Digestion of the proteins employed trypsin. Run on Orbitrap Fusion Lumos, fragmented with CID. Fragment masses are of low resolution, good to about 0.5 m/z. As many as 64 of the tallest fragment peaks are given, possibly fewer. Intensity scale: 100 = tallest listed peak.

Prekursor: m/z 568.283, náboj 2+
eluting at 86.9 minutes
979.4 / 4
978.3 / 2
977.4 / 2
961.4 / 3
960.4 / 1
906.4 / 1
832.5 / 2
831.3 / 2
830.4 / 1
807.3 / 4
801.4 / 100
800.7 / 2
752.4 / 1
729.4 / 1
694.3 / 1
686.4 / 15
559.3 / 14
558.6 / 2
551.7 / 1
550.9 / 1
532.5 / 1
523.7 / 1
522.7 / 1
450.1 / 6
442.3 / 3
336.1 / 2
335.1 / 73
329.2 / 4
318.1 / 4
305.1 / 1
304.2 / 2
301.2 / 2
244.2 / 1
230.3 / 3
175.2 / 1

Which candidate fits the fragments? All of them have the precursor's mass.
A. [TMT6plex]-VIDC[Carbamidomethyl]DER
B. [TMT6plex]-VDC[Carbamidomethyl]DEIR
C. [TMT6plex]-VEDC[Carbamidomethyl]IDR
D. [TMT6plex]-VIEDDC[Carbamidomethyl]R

D fits best. Match counts for b and y ions: 8 for A, 5 for B, 4 for C and 10 for D.

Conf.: 98%
Peak annotations:
318.1	y2-NH3
329.2	b1
335.1	y2
442.3	b2
450.1	y3
559.3	prec-H2O(2+)
686.4	b4
801.4	b5
807.3	y6
961.4	b6